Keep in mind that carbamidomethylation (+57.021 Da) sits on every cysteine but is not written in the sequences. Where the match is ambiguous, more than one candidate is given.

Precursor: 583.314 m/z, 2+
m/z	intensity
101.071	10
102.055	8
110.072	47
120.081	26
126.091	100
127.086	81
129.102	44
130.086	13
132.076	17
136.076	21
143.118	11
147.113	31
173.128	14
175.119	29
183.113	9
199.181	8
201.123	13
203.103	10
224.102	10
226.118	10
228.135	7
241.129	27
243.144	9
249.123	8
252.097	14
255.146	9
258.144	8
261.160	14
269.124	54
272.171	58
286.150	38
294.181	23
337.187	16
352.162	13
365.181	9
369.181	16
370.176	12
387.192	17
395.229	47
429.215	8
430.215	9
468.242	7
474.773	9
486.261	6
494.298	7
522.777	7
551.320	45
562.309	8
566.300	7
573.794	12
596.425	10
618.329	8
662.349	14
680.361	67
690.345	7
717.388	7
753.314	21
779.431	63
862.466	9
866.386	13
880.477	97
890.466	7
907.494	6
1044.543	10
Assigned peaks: 102.055 -> imm E, 120.081 -> imm F, 129.102 -> y_1-H2O, 130.086 -> y_1-NH3, 147.113 -> y_1, 173.128 -> internal TV-CO, 183.113 -> internal TV-H2O, 201.123 -> internal TV, 249.123 -> internal TF, 258.144 -> internal GVT, 269.124 -> b_2-NH3, 286.150 -> b_2, 294.181 -> y_2, 370.176 -> b_3-NH3, 395.229 -> y_3, 486.261 -> b_4, 494.298 -> y_4, 551.320 -> y_5, 662.349 -> y_6-H2O, 680.361 -> y_6, 779.431 -> y_7, 862.466 -> y_8-H2O, 880.477 -> y_8
Peptide call: NK(+43.01)TVEGVTFK (90%)
Matched intensity: 48% | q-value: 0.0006 | Protein match: Branched chain amino acid binding protein (SCO2008, Q9S2J5) | Position in protein: 83-92 | Protein's organism: Streptomyces coelicolor | Neutral mass: 1164.613 Da | Order not shown by the fragments: N1-K2

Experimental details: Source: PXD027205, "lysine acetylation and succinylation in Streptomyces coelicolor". The sample comes from Streptomyces coelicolor. Sample conditions: strain: M145; material: mycelium cells; medium: TSB with 50 mM glucose; time: log phase, 2 days. The enzyme used for digestion was trypsin. Fragmentation by HCD; spectra measured on Q Exactive HF-X.